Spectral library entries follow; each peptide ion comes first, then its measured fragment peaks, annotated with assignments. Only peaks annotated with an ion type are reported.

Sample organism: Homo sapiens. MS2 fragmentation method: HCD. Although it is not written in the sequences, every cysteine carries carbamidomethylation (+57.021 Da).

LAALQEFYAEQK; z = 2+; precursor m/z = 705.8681
129.103 | 0.05 <y1-18>
136.076 | 0.05 <immonium Y>
147.114 | 0.07 <y1>
157.134 | 0.52 <a2>
185.129 | 0.88 <b2>
242.151 | 0.16 <int(LQ)>
256.167 | 1.00 <b3>
258.109 | 0.04 <int(QE)>
258.146 | 0.13 <y2-17>
275.172 | 0.18 <y2>
313.190 | 0.10 <int(ALQ)>
341.256 | 0.19 <a4>
369.251 | 0.09 <b4>
371.193 | 0.04 <int(LQE)>
384.227 | 0.04 <int(AALQ)>
386.205 | 0.17 <y3-18>
404.216 | 0.11 <y3>
475.252 | 0.32 <y4>
512.741 | 0.13 <y8-18(2+)>
638.318 | 0.35 <y5>
785.385 | 0.49 <y6>
914.427 | 0.67 <y7>
1024.477 | 0.10 <y8-18>
1025.461 | 0.34 <y8-17>
1042.488 | 0.60 <y8>
1155.575 | 0.24 <y9>
1226.605 | 0.27 <y10>
1297.646 | 0.04 <y11>
Certainty: high

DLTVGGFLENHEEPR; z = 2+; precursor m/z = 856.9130
102.056 | 0.30 <immonium E>
110.072 | 0.48 <immonium H>
120.081 | 0.58 <immonium F>
175.119 | 0.31 <y1>
201.124 | 0.77 <a2>
229.119 | 0.75 <b2>
258.146 | 0.17 <int(TVG)>
272.172 | 0.90 <y2>
312.156 | 0.86 <b3-18>
330.166 | 0.59 <b3>
401.216 | 0.13 <y3>
411.224 | 0.20 <b4-18>
530.259 | 0.15 <y4>
614.292 | 0.17 <y10(2+)>
642.803 | 0.45 <y11(2+)>
667.318 | 0.19 <y5>
692.338 | 0.37 <y12(2+)>
742.860 | 0.29 <y13(2+)>
781.359 | 0.29 <y6>
910.403 | 0.35 <y7>
1023.487 | 0.31 <y8>
1170.558 | 0.17 <y9>
1227.575 | 0.27 <y10>
1284.599 | 1.00 <y11>
1383.667 | 0.20 <y12>
Certainty: high

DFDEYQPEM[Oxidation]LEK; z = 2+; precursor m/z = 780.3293
120.081 | 0.19 <immonium F>
129.102 | 0.08 <y1-18>
136.075 | 0.16 <immonium Y>
147.112 | 0.09 <y1>
235.107 | 0.82 <a2>
245.076 | 0.37 <int(DE)>
258.144 | 0.05 <y2-18>
263.102 | 0.36 <b2>
292.129 | 0.09 <int(YQ)>
360.118 | 0.06 <b3-18>
374.137 | 0.10 <int(PEM[Oxidation])>
378.129 | 0.42 <b3>
389.238 | 0.07 <y3>
408.140 | 0.09 <int(DEY)>
472.277 | 0.05 <y4-64>
479.176 | 0.07 <a4>
487.221 | 0.05 <int(PEM[Oxidation]L)>
489.158 | 0.05 <b4-18>
507.171 | 0.22 <b4>
536.275 | 0.09 <y4>
616.263 | 0.08 <int(PEM[Oxidation]LE)>
670.232 | 0.06 <b5>
698.370 | 0.46 <y6-64>
744.353 | 0.05 <y6-18>
762.368 | 1.00 <y6>
872.418 | 0.08 <y7-18>
873.401 | 0.23 <y7-17>
890.424 | 0.09 <y7>
989.494 | 0.10 <y8-64>
1053.490 | 0.21 <y8>
1182.536 | 0.07 <y9>
1233.567 | 0.06 <y10-64>
1297.561 | 0.10 <y10>
Certainty: high

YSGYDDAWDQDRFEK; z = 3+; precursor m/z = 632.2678
129.103 | 0.04 <y1-18>
130.087 | 0.05 <y1-17>
136.076 | 1.00 <immonium Y>
147.113 | 0.06 <y1>
159.092 | 0.08 <immonium W>
193.098 | 0.08 <int(GY-28)>
221.092 | 0.04 <int(GY)>
223.108 | 0.22 <a2>
231.062 | 0.02 <int(DD)>
233.093 | 0.03 <b2-18>
251.103 | 0.09 <b2>
290.114 | 0.04 <b3-18>
336.119 | 0.03 <int(GYD)>
423.152 | 0.03 <int(SGYD)>
562.262 | 0.04 <y8(2+)>
579.326 | 0.07 <y4>
597.781 | 0.07 <y9(2+)>
655.295 | 0.06 <y10(2+)>
694.359 | 0.03 <y5>
712.808 | 0.07 <y11(2+)>
794.340 | 0.04 <y12(2+)>
822.412 | 0.11 <y6>
822.851 | 0.13 <y13(2+)>
866.366 | 0.15 <y14(2+)>
920.418 | 0.02 <y7-17>
937.438 | 0.15 <y7>
1123.518 | 0.12 <y8>
1194.557 | 0.05 <y9>
1424.612 | 0.02 <y11>
Certainty: high

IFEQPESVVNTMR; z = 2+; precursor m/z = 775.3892
120.081 | 0.41 <immonium F>
175.119 | 0.22 <y1>
187.107 | 0.06 <int(SV)>
199.107 | 0.07 <int(PE-28)>
227.102 | 0.07 <int(PE)>
233.165 | 0.55 <a2>
249.123 | 0.09 <int(FE-28)>
261.159 | 0.29 <b2>
277.118 | 0.13 <int(FE)>
296.124 | 0.07 <int(PES-18)>
314.132 | 0.08 <int(PES)>
390.204 | 0.08 <b3>
413.202 | 0.07 <int(PESV)>
521.253 | 0.11 <y4>
620.317 | 0.14 <y5>
719.387 | 0.07 <y6>
806.420 | 0.28 <y7>
935.460 | 0.13 <y8>
1014.507 | 0.07 <y9-18>
1015.489 | 0.09 <y9-17>
1032.514 | 1.00 <y9>
1143.559 | 0.10 <b10>
1160.562 | 0.06 <y10>
1289.615 | 0.07 <y11>
Certainty: high

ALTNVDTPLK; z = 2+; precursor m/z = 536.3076
129.103 | 0.16 <y1-18>
130.087 | 0.15 <y1-17>
147.113 | 0.25 <y1>
157.134 | 1.00 <a2>
183.150 | 0.11 <int(PL-28)>
185.129 | 0.37 <b2>
198.088 | 0.09 <int(TN-18)>
211.145 | 0.11 <int(PL)>
215.140 | 0.07 <int(LT)>
216.099 | 0.26 <int(TN)>
260.198 | 0.13 <y2>
286.177 | 0.09 <b3>
312.193 | 0.06 <int(TPL)>
315.169 | 0.07 <int(TNV)>
339.240 | 0.08 <y3-18>
357.251 | 0.92 <y3>
440.288 | 0.12 <y4-18>
458.299 | 0.69 <y4>
555.316 | 0.17 <y5-18>
573.326 | 0.52 <y5>
654.383 | 0.06 <y6-18>
672.395 | 0.42 <y6>
769.413 | 0.11 <y7-17>
786.438 | 0.36 <y7>
869.474 | 0.07 <y8-18>
870.464 | 0.05 <y8-17>
887.486 | 0.65 <y8>
Certainty: high